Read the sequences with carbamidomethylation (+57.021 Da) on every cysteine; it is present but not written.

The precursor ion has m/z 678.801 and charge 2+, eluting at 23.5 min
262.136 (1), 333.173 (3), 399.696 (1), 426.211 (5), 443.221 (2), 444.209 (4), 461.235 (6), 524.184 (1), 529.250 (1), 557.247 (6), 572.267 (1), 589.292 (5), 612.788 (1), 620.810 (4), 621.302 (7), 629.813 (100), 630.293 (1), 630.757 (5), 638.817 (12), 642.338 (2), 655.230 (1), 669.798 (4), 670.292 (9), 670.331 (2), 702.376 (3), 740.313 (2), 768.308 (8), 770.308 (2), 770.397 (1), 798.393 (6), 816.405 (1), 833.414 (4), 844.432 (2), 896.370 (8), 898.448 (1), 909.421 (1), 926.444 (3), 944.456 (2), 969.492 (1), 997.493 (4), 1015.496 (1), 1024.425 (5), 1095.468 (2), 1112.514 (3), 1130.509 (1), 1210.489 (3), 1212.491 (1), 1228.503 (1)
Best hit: RAES(+79.97)MLQQADK - 0.99
Mods: phosphorylation on S4; Calculated monoisotopic mass: 1355.5905 Da; Explained intensity: 81%; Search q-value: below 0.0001; Protein match: Plastin-3 (PLS3, P13797); Order taken from the database: R1-S4
Fragment ions: 262.14 [y(2)], 333.17 [y(3)], 399.70 [b(7)-H3PO4²⁺], 426.21 [b(4)-H3PO4], 443.22 [y(4)-H2O], 444.21 [y(4)-NH3], 461.24 [y(4)], 524.18 [b(4)], 557.25 [b(5)-H3PO4], 572.27 [y(5)-NH3], 589.29 [y(5)], 629.81 [precursor-H3PO4²⁺], 655.23 [b(5)], 669.80 [precursor-H2O²⁺], 670.29 [precursor-NH3²⁺], 670.33 [b(6)-H3PO4], 702.38 [y(6)], 740.31 [a(6)], 768.31 [b(6)], 798.39 [b(7)-H3PO4], 833.41 [y(7)], 896.37 [b(7)], 926.44 [b(8)-H3PO4], 997.49 [b(9)-H3PO4], 1024.43 [b(8)], 1095.47 [b(9)], 1112.51 [b(10)-H3PO4], 1210.49 [b(10)]

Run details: The sample is from Homo sapiens. Proteolytic enzyme: trypsin. Source instrument: autoflex.